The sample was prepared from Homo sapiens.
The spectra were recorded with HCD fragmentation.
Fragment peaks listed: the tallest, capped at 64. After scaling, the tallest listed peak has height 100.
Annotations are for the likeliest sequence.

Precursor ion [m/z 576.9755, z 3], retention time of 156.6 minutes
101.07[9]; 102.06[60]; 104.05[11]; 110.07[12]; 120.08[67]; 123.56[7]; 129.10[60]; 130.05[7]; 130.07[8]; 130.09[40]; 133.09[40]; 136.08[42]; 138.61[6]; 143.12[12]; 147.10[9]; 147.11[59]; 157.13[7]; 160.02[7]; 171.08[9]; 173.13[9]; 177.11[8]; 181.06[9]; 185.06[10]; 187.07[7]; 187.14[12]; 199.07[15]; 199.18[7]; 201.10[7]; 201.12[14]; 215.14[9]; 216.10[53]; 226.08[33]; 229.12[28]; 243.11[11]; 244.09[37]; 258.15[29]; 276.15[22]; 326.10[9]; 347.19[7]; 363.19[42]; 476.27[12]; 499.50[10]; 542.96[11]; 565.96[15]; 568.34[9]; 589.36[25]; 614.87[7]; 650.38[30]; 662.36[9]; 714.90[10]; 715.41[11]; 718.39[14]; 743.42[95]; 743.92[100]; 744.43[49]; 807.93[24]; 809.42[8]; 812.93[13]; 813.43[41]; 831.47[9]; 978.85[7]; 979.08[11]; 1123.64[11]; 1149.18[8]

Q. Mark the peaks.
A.
101.07 → imm(Q)
102.06 → imm(E)
129.10 → y1-H2O
130.07 → y2-NH3 2+
130.09 → y1-NH3
147.11 → y1
216.10 → a2
226.08 → b2-H2O
244.09 → b2
258.15 → y2-H2O
276.15 → y2
363.19 → y3
476.27 → y4
589.36 → y5
614.87 → y10 2+
650.38 → y11 2+
714.90 → y12 2+
715.41 → y12 2+ iso1
718.39 → y6
743.42 → y13 2+
743.92 → y13 2+ iso1
807.93 → y14 2+
831.47 → y7

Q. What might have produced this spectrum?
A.
1) NEGEAQRLIEILSEK - 0.99

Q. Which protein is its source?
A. Ribosome-binding protein 1 (RRBP1, Q9P2E9), residues 663 to 677.

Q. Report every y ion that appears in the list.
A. y1, y2, y3, y4, y5, y6, y7, y10, y11, y12, y13 and y14.

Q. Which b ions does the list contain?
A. b2.